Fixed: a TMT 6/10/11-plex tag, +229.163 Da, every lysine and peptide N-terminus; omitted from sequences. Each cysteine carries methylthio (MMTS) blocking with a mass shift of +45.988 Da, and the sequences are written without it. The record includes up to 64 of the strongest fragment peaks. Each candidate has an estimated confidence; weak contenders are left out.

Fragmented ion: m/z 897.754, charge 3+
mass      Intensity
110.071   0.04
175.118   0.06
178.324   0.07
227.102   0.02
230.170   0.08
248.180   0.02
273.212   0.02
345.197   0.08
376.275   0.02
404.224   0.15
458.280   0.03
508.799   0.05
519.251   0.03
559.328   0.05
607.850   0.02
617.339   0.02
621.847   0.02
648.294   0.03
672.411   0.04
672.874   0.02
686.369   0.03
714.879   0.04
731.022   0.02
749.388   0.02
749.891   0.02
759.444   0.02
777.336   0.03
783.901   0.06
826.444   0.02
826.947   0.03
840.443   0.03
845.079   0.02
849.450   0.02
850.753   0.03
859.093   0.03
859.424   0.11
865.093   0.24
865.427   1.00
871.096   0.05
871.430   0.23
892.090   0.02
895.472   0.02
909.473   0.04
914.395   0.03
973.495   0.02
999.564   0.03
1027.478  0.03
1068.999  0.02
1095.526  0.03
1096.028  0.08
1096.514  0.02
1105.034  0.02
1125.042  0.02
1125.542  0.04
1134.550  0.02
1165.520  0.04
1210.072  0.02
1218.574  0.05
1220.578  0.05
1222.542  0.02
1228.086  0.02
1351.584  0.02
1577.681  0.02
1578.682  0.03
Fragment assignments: y(1)+ +R 175.118 | y(3)+ +TQ 404.224 | y(4)+ +D 519.251 | y(5)+ +E 648.294 | y(6)+ +E 777.336 | y(7)+ +H 914.395 | y(8)+ +L 1027.478 | b(1)+ +D 345.197 | b(2)+ +L 458.280 | b(3)+ +T 559.328 | b(4)+ +L 672.411 | b(5)+ +S 759.444 | b(7)++ +TR 508.799 | b(9)++ +PE 621.847 | b(10)++ +E 686.369 | b(11)++ +G 714.879 | y(20)-NH3++ 1165.520 | b(7)-NH3+ 999.564 | immonium H 110.071 | tag ion 230.170
Top candidate: DLTLSTRPEEGCSLHEEDTQR
How sure: 99%
PTMs: only the fixed ones
Calculated monoisotopic mass: 2690.2479 Da
Explained intensity: 26%
Bonds covered: 16 of 20
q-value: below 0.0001
Precursor neutral mass: 2690.240 Da
Stretches of unproven order: T6-R7, P8-E9, C12-S13, T19-Q20

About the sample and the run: The sample analysed here came from Mus musculus. The sample: strain: C57BL/6J; material: quadriceps muscle; extract: TiO2 phosphopeptide enrichment (acetyl-lysine flow-through); sex: female; mixed groups: young, aged, aged + Corylin, pooled reference. The enzyme used for digestion was trypsin. Acquisition instrument: Orbitrap Fusion Lumos.